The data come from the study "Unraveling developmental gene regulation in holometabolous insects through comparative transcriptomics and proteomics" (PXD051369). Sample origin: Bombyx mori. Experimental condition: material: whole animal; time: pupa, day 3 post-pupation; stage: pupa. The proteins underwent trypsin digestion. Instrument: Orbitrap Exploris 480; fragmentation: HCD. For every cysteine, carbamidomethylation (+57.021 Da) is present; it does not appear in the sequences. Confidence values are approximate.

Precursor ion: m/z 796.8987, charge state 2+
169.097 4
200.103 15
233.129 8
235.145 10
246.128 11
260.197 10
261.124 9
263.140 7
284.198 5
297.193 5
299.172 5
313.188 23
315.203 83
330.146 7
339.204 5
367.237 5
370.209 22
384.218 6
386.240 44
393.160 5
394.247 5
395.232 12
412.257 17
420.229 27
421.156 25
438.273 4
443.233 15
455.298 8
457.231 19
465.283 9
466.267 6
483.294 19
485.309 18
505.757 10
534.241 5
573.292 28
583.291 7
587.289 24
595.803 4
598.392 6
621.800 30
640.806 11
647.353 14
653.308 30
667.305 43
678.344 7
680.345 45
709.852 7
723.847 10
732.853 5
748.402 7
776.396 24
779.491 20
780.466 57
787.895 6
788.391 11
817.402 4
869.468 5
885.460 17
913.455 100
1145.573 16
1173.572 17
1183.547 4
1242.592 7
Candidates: {"YVLRDEHPYCIK": "99%"}
Formula: C72H109N19O20S; Calculated mass: 1591.7817 Da; Share of listed intensity explained: 43%; Cleavages seen: 8 of 11
Fragment matches: 235.15 is a2, 260.20 is y2, 263.14 is b2, 420.23 is y3, 421.16 is internal PYC, 457.23 is b7²⁺, 505.76 is b8²⁺, 534.24 is internal PYCI, 583.29 is y4, 587.29 is b9²⁺, 647.35 is b5, 667.31 is b10²⁺, 680.35 is y5, 723.85 is b11²⁺, 748.40 is a6, 776.40 is b6, 787.90 is precursor-H2O²⁺, 788.39 is precursor-NH3²⁺, 817.40 is y6, 885.46 is a7, 913.46 is b7, 1145.57 is a9, 1173.57 is b9